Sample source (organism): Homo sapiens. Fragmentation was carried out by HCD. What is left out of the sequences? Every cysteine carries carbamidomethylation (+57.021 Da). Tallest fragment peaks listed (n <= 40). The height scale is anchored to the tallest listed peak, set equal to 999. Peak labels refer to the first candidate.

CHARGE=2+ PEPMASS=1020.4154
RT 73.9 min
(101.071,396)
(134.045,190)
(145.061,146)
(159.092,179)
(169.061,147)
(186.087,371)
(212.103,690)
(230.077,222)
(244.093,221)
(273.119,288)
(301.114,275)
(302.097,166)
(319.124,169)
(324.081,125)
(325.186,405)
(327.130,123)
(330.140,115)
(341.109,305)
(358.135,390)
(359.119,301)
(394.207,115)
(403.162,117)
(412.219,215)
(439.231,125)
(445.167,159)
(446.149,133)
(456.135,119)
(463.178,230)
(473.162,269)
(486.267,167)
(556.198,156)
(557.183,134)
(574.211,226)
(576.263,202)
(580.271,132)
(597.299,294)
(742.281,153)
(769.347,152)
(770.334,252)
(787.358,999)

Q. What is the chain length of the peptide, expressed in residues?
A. Residue count: 18.

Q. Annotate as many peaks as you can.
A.
134.05 → y1
319.12 → y3
463.18 → y5
576.26 → y6
787.36 → y8
230.08 → b2
358.14 → b3
473.16 → b4
574.21 → b5
301.11 → y3-H2O
302.10 → y3-NH3
359.12 → y4-NH3
445.17 → y5-H2O
446.15 → y5-NH3
769.35 → y8-H2O
770.33 → y8-NH3
341.11 → b3-NH3
456.14 → b4-NH3
556.20 → b5-H2O
557.18 → b5-NH3
742.28 → b6-H2O
330.14 → a3
145.06 → int SG
186.09 → int GQ
212.10 → int NP
244.09 → int DQ
273.12 → int SGQ
325.19 → int PNL
403.16 → int DTW
412.22 → int PNLS
439.23 → int NPNL
597.30 → int PNLSGQ
101.07 → imm. Q
159.09 → imm. W

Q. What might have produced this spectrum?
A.
1) NDQDTWDYTNPNLSGQGD | 0.99

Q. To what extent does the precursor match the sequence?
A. Referenced to the computed m/z of 1020.4143, the error is +1.1 ppm.